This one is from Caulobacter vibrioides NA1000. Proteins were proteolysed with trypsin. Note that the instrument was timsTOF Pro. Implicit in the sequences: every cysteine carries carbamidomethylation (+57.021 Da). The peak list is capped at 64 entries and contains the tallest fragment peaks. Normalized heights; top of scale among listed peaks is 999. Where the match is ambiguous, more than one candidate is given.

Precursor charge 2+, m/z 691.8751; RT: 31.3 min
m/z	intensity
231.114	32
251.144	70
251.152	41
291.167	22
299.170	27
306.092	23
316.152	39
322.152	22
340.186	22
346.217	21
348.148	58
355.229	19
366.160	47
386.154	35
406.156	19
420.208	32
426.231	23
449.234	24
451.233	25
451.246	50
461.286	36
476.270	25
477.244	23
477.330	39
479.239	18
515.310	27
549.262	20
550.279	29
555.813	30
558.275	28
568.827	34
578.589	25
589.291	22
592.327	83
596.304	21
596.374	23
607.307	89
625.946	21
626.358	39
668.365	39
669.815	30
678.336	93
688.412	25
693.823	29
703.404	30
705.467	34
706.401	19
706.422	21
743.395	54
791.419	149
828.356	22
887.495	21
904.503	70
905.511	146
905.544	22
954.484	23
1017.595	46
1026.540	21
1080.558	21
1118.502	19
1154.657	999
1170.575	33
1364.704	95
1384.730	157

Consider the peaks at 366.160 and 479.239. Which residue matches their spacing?
The distance between the peaks is 113.079, which fits the residue mass of leucine or isoleucine (L/I), 113.084.

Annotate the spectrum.
291.167 (y3 +SGK) | 449.234 (y5 +TG) | 550.279 (y6 +T) | 607.307 (y7 +G) | 678.336 (y8 +A) | 791.419 (y9 +I) | 904.503 (y10 +L) | 1017.595 (y11 +L) | 1154.657 (y12 +H) | 626.358 (y13++ +P) | 366.160 (b3 +MPH) | 479.239 (b4 +L) | 592.327 (b5 +L) | 589.291 (y7-H2O) | 887.495 (y10-NH3) | 568.827 (y12-H2O++) | 348.148 (b3-H2O) | 451.246 (a4) | 251.152 (int HL) | 461.286 (int PHLL)

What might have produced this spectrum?
* MPHLLIAGTTGSGK	0.99

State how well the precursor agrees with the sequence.
Since the calculated m/z is 691.8767, the error works out to -2.3 ppm.

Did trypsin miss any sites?
Missed cleavages: none.

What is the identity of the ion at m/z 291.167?
The ion observed at m/z 291.167 is y3. It represents the last 3 residues (SGK), charge 1+.

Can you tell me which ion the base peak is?
The ion y12 gives the peak at m/z 1154.657; it corresponds to the last 12 residues (HLLIAGTTGSGK), charge 1+.